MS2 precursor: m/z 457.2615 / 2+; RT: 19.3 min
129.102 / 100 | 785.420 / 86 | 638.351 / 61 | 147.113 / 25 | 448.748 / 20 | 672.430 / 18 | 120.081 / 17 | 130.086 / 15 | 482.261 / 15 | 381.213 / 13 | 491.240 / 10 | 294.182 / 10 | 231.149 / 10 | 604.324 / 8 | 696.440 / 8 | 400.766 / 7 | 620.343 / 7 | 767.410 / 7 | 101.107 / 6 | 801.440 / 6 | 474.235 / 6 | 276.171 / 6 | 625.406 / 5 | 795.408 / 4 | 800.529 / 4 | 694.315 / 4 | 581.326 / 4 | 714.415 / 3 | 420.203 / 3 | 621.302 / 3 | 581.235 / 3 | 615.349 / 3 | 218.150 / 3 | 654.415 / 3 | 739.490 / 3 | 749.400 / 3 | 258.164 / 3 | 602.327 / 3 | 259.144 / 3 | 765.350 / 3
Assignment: KFGVTSFK
Estimated probability: 99%
Chemical formula: C44H68N10O11
Calculated monoisotopic mass: 912.5069 Da
Error: +1.7 ppm
Backbone bonds with an ion: 7 of 7
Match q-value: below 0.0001
Precursor neutral mass: 912.508 Da
Fragment annotation: 101.107: a1; 120.081: F immonium; 129.102: y1-H2O; 130.086: y1-NH3; 147.113: y1; 258.164: b2-H2O; 259.144: b2-NH3; 276.171: b2; 294.182: y2; 381.213: y3; 448.748: parent-NH3²⁺; 482.261: y4; 581.326: y5; 602.327: b6-H2O; 620.343: b6; 638.351: y6; 749.400: b7-H2O; 767.410: b7; 785.420: y7

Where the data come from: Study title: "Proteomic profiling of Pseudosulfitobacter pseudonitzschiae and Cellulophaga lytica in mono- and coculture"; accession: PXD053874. The study covers Cellulophaga lytica and Pseudosulfitobacter pseudonitzschiae. Sample details: material: cells from agar colonies; medium: RMAR agar (1.2% agar). Digestion enzyme: trypsin. Mass spectrometer Orbitrap Exploris 480, fragmentation HCD.